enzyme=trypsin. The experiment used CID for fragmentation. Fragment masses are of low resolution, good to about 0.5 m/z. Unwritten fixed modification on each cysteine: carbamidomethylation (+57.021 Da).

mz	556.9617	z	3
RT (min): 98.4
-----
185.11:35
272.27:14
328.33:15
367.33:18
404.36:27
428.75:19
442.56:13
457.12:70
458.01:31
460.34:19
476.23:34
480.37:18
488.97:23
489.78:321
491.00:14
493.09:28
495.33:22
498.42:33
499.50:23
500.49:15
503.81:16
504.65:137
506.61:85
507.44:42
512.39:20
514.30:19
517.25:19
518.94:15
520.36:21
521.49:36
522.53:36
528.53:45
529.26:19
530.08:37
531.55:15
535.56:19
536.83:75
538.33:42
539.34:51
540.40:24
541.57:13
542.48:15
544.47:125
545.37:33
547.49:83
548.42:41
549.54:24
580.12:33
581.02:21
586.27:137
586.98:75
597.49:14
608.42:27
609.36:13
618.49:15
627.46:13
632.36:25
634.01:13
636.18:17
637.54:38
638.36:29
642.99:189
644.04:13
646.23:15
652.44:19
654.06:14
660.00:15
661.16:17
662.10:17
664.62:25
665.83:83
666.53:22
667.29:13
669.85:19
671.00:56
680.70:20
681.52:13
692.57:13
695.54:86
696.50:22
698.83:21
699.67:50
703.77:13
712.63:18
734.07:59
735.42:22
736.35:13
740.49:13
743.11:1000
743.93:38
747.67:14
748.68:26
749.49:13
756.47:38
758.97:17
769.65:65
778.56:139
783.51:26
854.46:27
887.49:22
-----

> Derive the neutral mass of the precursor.
1667.863 Da, from (m/z − 1.00728) × 3.

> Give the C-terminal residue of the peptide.
R, that is, arginine.

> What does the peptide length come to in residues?
A total of 14 residues.

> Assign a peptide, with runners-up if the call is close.
LASLIWTEQLSDHR
Reliability: high

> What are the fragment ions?
586.27 y9^2, 642.99 y10^2, 743.11 y12^2, 778.56 y13^2, 185.11 b2, 498.42 b5, 489.78 y12-H2O^3

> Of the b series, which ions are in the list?
b2 and b5.

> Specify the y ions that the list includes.
y9, y10, y12 and y13.

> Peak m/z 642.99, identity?
That's y10^2 at m/z 642.99, in other words the last 10 residues (IWTEQLSDHR), charge 2+.